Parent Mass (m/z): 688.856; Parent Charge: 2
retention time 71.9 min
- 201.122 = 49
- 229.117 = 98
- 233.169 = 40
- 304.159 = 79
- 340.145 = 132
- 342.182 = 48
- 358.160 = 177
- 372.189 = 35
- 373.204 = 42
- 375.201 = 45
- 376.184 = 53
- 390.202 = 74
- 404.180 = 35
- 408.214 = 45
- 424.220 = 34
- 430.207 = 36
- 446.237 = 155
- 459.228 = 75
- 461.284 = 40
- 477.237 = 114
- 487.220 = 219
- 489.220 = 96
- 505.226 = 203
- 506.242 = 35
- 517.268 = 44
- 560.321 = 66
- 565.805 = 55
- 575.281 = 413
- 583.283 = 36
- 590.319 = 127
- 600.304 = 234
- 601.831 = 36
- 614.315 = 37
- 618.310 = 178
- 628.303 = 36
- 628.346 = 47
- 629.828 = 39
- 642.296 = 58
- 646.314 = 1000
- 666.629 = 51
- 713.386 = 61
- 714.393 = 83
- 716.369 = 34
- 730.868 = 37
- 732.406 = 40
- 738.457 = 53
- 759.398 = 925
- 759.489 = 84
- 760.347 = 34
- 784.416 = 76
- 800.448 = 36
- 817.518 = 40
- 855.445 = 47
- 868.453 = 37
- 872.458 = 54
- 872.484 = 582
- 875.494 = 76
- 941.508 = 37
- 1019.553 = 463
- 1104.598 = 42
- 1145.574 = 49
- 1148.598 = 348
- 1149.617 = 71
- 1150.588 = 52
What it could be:
1. EVEFLLAEAAER (high, 99%)
Elemental formula: C61H97N15O21
Theoretical neutral mass: 1375.6983 Da
Intensity explained: 77%
Cleavages seen: 9 of 11
Protein: Starch-binding associating with outer membrane (SAMN05444388_103394, A0A1M5LA70)
Protein positions: 347-358
Neutral mass: 1375.697 Da
Residues the ladder does not order: E1-V2, E11-R12
Fragment assignments: 201.122 -> a(2), 229.117 -> b(2), 304.159 -> y(2), 340.145 -> b(3)-H2O, 358.160 -> b(3), 372.189 -> int(EFL-H2O), 375.201 -> y(3), 376.184 -> int(VEF), 390.202 -> int(EFL), 446.237 -> y(4), 477.237 -> a(4), 487.220 -> b(4)-H2O, 505.226 -> b(4), 565.805 -> y(10)-H2O^2, 575.281 -> y(5), 590.319 -> a(5), 600.304 -> b(5)-H2O, 618.310 -> b(5), 628.303 -> y(6)-H2O, 646.314 -> y(6), 713.386 -> b(6)-H2O, 759.398 -> y(7), 784.416 -> b(7)-H2O, 855.445 -> y(8)-NH3, 872.484 -> y(8), 1019.553 -> y(9), 1148.598 -> y(10)

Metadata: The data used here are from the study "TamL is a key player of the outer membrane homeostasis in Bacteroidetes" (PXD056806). The sample under study is from Flavobacterium johnsoniae. Recorded for this sample: medium: CYE medium. Proteins were subjected to digestion with trypsin. Which instrument? timsTOF Pro.